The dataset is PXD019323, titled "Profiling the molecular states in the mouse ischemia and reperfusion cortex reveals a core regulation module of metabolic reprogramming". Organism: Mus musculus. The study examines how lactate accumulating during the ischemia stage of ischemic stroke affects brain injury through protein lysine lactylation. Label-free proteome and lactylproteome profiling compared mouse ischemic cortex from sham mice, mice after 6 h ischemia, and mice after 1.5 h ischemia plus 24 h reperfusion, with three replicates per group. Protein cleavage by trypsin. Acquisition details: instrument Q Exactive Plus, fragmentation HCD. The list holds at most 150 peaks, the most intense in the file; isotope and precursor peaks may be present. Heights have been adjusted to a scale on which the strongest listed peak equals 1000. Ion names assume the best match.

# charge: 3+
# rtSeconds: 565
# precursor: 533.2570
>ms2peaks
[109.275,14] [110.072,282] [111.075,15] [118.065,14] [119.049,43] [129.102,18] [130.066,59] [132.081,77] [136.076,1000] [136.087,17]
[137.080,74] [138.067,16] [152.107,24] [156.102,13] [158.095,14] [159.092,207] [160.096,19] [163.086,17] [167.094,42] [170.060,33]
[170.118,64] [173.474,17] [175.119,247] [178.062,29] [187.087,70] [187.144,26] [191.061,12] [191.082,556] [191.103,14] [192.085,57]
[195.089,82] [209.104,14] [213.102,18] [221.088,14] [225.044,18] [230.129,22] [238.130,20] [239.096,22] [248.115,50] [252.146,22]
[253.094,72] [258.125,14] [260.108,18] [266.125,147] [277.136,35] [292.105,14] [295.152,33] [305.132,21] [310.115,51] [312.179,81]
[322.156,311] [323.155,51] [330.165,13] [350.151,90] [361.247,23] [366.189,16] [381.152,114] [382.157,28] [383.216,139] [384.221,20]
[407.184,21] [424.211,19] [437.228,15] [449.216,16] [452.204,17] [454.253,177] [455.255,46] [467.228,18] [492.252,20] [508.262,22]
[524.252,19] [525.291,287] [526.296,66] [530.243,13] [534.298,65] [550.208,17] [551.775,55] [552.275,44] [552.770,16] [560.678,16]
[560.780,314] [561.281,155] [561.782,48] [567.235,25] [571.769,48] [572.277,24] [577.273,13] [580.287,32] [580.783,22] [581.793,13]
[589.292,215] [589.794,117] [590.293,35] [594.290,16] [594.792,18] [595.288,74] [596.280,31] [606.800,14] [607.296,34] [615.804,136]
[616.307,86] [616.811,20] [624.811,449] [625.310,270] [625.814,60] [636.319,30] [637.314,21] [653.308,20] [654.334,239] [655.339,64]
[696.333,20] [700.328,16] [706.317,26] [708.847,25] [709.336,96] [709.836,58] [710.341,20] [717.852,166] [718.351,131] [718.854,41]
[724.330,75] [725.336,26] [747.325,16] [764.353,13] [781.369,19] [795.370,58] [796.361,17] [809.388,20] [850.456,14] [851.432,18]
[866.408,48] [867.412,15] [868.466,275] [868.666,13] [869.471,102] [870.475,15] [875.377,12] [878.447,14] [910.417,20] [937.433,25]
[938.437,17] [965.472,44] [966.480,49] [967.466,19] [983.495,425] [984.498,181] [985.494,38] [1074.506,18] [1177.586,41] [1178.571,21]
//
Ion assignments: [(175.119, "y1"), (312.179, "y2"), (383.216, "y3"), (454.253, "y4"), (525.291, "y5"), (654.334, "y6"), (868.466, "y7"), (983.495, "y8"), (492.252, "y8++"), (560.780, "y9++"), (589.292, "y10++"), (624.811, "y11++"), (717.852, "y12++"), (350.151, "b2"), (158.095, "y1-NH3"), (295.152, "y2-NH3"), (366.189, "y3-NH3"), (437.228, "y4-NH3"), (508.262, "y5-NH3"), (636.319, "y6-H2O"), (850.456, "y7-H2O"), (851.432, "y7-NH3"), (551.775, "y9-H2O++"), (580.287, "y10-H2O++"), (615.804, "y11-H2O++"), (708.847, "y12-H2O++"), (709.336, "y12-NH3++"), (322.156, "a2"), (167.094, "internal GH-CO"), (195.089, "internal GH"), (209.104, "internal AH"), (230.129, "internal WA-CO"), (253.094, "internal HD"), (258.125, "internal WA"), (266.125, "internal AGH"), (310.115, "internal GHD"), (330.165, "internal DK[hydroxyisobutyryl]"), (381.152, "internal AGHD"), (452.204, "internal WAGH"), (467.228, "internal HDK[hydroxyisobutyryl]"), (524.252, "internal GHDK[hydroxyisobutyryl]"), (530.243, "internal DK[hydroxyisobutyryl]EA"), (110.072, "H immonium"), (136.076, "Y immonium"), (159.092, "W immonium"), (111.075, "H immonium isotope"), (137.080, "Y immonium isotope"), (160.096, "W immonium isotope"), (382.157, "internal AGHD isotope"), (384.221, "y3 isotope"), (455.255, "y4 isotope"), (526.296, "y5 isotope"), (552.275, "y9-H2O++ isotope"), (561.281, "y9++ isotope"), (561.782, "y9++ 2nd isotope"), (589.794, "y10++ isotope"), (590.293, "y10++ 2nd isotope"), (616.307, "y11-H2O++ isotope"), (616.811, "y11-H2O++ 2nd isotope"), (625.310, "y11++ isotope"), (625.814, "y11++ 2nd isotope"), (655.339, "y6 isotope"), (709.836, "y12-NH3++ isotope"), (710.341, "y12-NH3++ 2nd isotope"), (718.351, "y12++ isotope"), (718.854, "y12++ 2nd isotope"), (869.471, "y7 isotope"), (870.475, "y7 2nd isotope"), (984.498, "y8 isotope"), (985.494, "y8 2nd isotope")]
Likeliest peptide: YWAGHDK[hydroxyisobutyryl]EAAAHR - high
Formula: C71H100N22O21
Precursor error: +3.6 ppm
Explained intensity: 74%
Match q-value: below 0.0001
Taxon: Mus musculus
Order not shown by the fragments: none